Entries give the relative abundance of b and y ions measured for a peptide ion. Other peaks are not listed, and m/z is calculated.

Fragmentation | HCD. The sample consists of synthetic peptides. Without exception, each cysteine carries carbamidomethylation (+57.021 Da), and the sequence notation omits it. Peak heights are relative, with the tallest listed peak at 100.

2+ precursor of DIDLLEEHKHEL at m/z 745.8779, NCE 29
[132.102, 3] = y_1
[229.118, 33] = b_2
[261.145, 2] = y_2
[344.145, 100] = b_3
[398.203, 28] = y_3
[457.229, 37] = b_4
[461.225, 2] = y_7++
[517.767, 12] = y_8++
[526.298, 13] = y_4
[570.313, 9] = b_5
[574.309, 25] = y_9++
[615.809, 7] = b_10++
[631.822, 35] = y_10++
[663.357, 19] = y_5
[680.331, 34] = b_11++
[688.364, 12] = y_11++
[699.356, 5] = b_6
[792.400, 15] = y_6
[828.399, 2] = b_7
[921.442, 32] = y_7
[965.457, 5] = b_8
[1034.526, 31] = y_8
[1093.552, 11] = b_9
[1147.611, 6] = y_9
[1262.638, 14] = y_10

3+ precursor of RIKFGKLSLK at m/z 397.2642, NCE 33
[147.113, 100] = y_1
[199.647, 2] = b_3++
[260.197, 28] = y_2
[270.192, 32] = b_2
[273.182, 26] = b_4++
[294.708, 3] = y_5++
[301.692, 7] = b_5++
[323.218, 9] = y_6++
[347.229, 53] = y_3
[365.740, 81] = b_6++
[396.753, 10] = y_7++
[398.287, 88] = b_3
[422.282, 49] = b_7++
[460.313, 55] = y_4
[460.800, 2] = y_8++
[465.798, 70] = b_8++
[522.340, 35] = b_9++
[545.356, 13] = b_4
[588.408, 12] = y_5
[602.377, 35] = b_5
[645.429, 38] = y_6
[730.472, 30] = b_6
[792.498, 7] = y_7
[843.556, 12] = b_7
[930.588, 7] = b_8

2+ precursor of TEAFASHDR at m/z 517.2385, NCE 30
[175.119, 11] = y_1
[231.098, 84] = b_2
[257.622, 2] = y_4++
[290.146, 9] = y_2
[293.141, 4] = y_5++
[302.135, 47] = b_3
[366.675, 13] = y_6++
[402.193, 40] = y_7++
[427.205, 12] = y_3
[449.203, 3] = b_4
[466.715, 13] = y_8++
[514.237, 37] = y_4
[585.274, 67] = y_5
[732.342, 61] = y_6
[803.379, 100] = y_7
[932.422, 5] = y_8